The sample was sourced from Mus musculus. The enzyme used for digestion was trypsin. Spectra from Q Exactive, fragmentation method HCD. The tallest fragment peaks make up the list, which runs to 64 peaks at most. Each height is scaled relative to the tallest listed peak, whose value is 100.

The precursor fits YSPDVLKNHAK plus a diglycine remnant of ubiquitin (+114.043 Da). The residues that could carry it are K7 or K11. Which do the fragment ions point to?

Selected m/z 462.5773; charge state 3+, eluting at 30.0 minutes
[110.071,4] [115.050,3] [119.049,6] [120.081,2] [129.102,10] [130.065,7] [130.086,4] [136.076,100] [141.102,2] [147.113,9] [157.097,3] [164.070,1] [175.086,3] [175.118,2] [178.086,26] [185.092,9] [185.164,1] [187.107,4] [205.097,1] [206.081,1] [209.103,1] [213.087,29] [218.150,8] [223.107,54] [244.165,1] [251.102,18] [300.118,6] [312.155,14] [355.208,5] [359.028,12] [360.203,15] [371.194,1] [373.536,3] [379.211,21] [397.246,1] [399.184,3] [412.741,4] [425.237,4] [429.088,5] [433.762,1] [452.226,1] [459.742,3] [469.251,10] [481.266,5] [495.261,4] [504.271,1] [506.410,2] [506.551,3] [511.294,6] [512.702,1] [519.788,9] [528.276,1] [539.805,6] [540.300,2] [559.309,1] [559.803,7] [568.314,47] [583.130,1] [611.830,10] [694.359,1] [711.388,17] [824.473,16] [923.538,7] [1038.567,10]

K7 fits y1 at 147.113, y2 at 218.150 and y3 at 355.208; the alternative, K11, fails to. The peptide is YSPDVLK[+114.0429]NHAK; the site is K7.

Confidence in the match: confident
Matched peaks:
  136.076 imm Y
  223.107 a2
  568.314 y9^2
  213.087 PD internal
  379.211 y9^3
  251.102 b2
  711.388 y5
  824.473 y6
  312.155 PDV internal
  469.251 y4
  611.830 y10^2
  1038.567 y8
  129.102 y1-18
  185.092 SP internal
  519.788 y8^2
  147.113 y1
  218.150 y2
  923.538 y7
  559.803 y9-17^2
  300.118 SPD internal
  355.208 y3
  412.741 y6^2
  425.237 PDVL internal
  130.086 y1-17
  110.071 imm H
  157.097 SP-28 internal
  399.184 SPDV internal
  452.226 y4-17
  694.359 y5-17
  559.309 y9-18^2
  209.103 HA internal